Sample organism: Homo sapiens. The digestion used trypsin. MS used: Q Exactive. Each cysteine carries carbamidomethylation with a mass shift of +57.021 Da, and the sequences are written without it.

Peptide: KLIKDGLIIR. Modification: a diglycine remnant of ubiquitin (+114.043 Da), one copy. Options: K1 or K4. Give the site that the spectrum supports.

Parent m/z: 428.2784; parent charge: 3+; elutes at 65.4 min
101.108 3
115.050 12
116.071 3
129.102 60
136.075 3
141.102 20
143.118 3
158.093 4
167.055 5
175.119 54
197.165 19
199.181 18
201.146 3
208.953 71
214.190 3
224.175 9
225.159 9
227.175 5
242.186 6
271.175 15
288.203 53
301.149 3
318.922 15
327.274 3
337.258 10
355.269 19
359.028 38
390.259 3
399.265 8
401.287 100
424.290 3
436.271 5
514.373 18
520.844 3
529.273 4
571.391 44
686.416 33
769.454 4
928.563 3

The modified residue is K4: KLIK(+114.04)DGLIIR. Fits K4, not K1: b2 at 242.186, b3 at 355.269 and y7 at 928.563.

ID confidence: very strong, 99%
Explained peaks:
m/z 101.108: a1
m/z 158.093: y1-NH3
m/z 175.119: y1
m/z 199.181: int(LI-CO)
m/z 201.146: y3++
m/z 214.190: a2
m/z 224.175: b2-H2O
m/z 225.159: b2-NH3
m/z 227.175: int(LI)
m/z 242.186: b2
m/z 271.175: y2-NH3
m/z 288.203: y2
m/z 327.274: a3
m/z 337.258: b3-H2O
m/z 355.269: b3
m/z 401.287: y3
m/z 514.373: y4
m/z 571.391: y5
m/z 686.416: y6
m/z 769.454: b6
m/z 928.563: y7